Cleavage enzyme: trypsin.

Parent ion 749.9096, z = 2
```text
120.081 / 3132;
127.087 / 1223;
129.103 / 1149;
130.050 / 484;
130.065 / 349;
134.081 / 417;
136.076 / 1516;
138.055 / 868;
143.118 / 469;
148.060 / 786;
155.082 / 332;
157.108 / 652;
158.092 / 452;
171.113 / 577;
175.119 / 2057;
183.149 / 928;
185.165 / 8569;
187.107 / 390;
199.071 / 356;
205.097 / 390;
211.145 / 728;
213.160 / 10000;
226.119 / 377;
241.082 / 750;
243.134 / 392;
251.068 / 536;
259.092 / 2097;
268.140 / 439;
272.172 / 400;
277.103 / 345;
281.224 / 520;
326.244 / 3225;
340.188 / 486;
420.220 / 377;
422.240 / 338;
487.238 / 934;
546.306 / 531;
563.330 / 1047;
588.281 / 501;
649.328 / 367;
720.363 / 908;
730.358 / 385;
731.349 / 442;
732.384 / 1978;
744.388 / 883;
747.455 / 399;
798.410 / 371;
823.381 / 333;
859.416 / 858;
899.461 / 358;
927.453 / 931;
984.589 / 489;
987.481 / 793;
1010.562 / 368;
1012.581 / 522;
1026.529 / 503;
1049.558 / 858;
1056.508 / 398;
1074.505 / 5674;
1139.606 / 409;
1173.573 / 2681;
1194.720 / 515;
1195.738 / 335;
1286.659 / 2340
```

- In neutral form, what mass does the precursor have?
  1497.805 Da = 2 × (m/z − 1.00728).

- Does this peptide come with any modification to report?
  No reportable modification.

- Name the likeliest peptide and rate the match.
  LVLVSQDRTPLEE (very strong, 99%)

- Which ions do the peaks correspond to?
  213.16 → b2
185.17 → a2
1074.51 → y9
326.24 → b3
1173.57 → y10
1286.66 → y11
259.09 → y2-H2O
487.24 → y4
183.15 → internal PL-CO
744.39 → y6
859.42 → y7
987.48 → y8
148.06 → y1
211.15 → internal PL
1012.58 → b9
984.59 → a9
340.19 → internal PLE
130.05 → y1-H2O
243.13 → internal LE
187.11 → internal VS
277.10 → y2

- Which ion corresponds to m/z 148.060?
  Peak m/z 148.060 -> y1: the last residue (E), charge 1+.

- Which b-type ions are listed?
  b2, b3 and b9.

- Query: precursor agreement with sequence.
  With a calculated m/z of 749.9092, the error comes to +0.5 ppm.

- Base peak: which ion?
  Ion b2 is the peak at m/z 213.160: the first 2 residues (LV), charge 1+.